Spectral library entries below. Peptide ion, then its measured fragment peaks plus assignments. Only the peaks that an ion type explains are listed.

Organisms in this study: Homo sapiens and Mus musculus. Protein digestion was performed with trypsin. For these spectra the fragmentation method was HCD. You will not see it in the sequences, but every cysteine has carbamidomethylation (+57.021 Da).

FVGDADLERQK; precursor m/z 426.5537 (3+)
120.081; 56 imm F | 129.102; 100 y_1-H2O | 130.086; 26 y_1-NH3 | 147.113; 31 y_1 | 219.149; 12 a_2 | 304.169; 9 b_3 |
430.236; 7 y_7²⁺ | 516.260; 8 y_9²⁺ | 788.426; 5 y_6
Estimated confidence: confident

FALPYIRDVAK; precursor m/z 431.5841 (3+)
120.081; 100 imm F | 129.102; 16 y_1-H2O | 130.086; 12 y_1-NH3 | 136.076; 4 imm Y | 147.113; 19 y_1 | 191.118; 23 a_2 |
218.150; 4 y_2 | 219.112; 17 b_2 | 317.217; 3 y_3 | 481.276; 52 y_8²⁺ | 537.820; 9 y_9²⁺ | 573.334; 3 y_10²⁺ |
645.339; 6 int. PYIRD | 701.427; 4 y_6 | 744.406; 4 int. PYIRDV | 864.490; 14 y_7 | 961.543; 19 y_8
Estimated confidence: confident